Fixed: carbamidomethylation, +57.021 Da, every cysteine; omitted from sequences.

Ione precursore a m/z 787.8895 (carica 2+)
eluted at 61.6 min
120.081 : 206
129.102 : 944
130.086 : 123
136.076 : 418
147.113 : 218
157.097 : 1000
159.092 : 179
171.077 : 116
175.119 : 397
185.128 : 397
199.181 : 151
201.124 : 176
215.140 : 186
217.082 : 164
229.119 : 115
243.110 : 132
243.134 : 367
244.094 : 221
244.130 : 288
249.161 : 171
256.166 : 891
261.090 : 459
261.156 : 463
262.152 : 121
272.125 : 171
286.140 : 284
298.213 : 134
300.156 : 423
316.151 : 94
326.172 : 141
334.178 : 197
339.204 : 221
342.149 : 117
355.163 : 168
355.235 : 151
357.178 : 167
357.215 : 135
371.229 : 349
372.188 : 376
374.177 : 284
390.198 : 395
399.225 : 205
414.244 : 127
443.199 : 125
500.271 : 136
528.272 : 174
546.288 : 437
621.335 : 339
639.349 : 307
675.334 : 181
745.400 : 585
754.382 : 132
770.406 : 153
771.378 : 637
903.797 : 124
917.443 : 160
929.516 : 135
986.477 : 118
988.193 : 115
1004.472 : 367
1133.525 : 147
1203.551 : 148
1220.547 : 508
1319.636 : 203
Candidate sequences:
#1 (+43.01)-LVVSESYDTYISR	99%
Formula: C69H107N17O25 | Calculated monoisotopic mass: 1573.7624 Da | Backbone bonds with an ion: 10 of 12 | Protein's organism: Homo sapiens | Residues the ladder does not order: T9-I11
Peak annotations:
120.081 : 206 [unassigned]
129.102 : 944 [a1]
130.086 : 123 [unassigned]
136.076 : 418 [immonium Y]
147.113 : 218 [unassigned]
157.097 : 1000 [b1]
159.092 : 179 [unassigned]
171.077 : 116 [unassigned]
175.119 : 397 [y1]
185.128 : 397 [unassigned]
199.181 : 151 [unassigned]
201.124 : 176 [unassigned]
215.140 : 186 [unassigned]
217.082 : 164 [unassigned]
229.119 : 115 [unassigned]
243.110 : 132 [unassigned]
243.134 : 367 [unassigned]
244.094 : 221 [unassigned]
244.130 : 288 [unassigned]
249.161 : 171 [unassigned]
256.166 : 891 [b2]
261.090 : 459 [unassigned]
261.156 : 463 [unassigned]
262.152 : 121 [y2]
272.125 : 171 [unassigned]
286.140 : 284 [unassigned]
298.213 : 134 [unassigned]
300.156 : 423 [unassigned]
316.151 : 94 [int VSE]
326.172 : 141 [unassigned]
334.178 : 197 [unassigned]
339.204 : 221 [unassigned]
342.149 : 117 [unassigned]
355.163 : 168 [unassigned]
355.235 : 151 [b3]
357.178 : 167 [unassigned]
357.215 : 135 [unassigned]
371.229 : 349 [unassigned]
372.188 : 376 [unassigned]
374.177 : 284 [unassigned]
390.198 : 395 [unassigned]
399.225 : 205 [unassigned]
414.244 : 127 [unassigned]
443.199 : 125 [unassigned]
500.271 : 136 [unassigned]
528.272 : 174 [unassigned]
546.288 : 437 [unassigned]
621.335 : 339 [y5-H2O]
639.349 : 307 [y5]
675.334 : 181 [unassigned]
745.400 : 585 [unassigned]
754.382 : 132 [y6]
770.406 : 153 [unassigned]
771.378 : 637 [unassigned]
903.797 : 124 [unassigned]
917.443 : 160 [y7]
929.516 : 135 [unassigned]
986.477 : 118 [unassigned]
988.193 : 115 [unassigned]
1004.472 : 367 [y8]
1133.525 : 147 [y9]
1203.551 : 148 [unassigned]
1220.547 : 508 [y10]
1319.636 : 203 [unassigned]

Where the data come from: The sample was prepared from Homo sapiens. Sample details: clinical group: histologically normal; time: adult; material: monocytes; extract: basic reversed-phase peptide fractionation; method: basic reversed-phase fractionation, LTQ Orbitrap Elite; fraction: 09. Proteins were subjected to digestion with trypsin. Fragmented using HCD.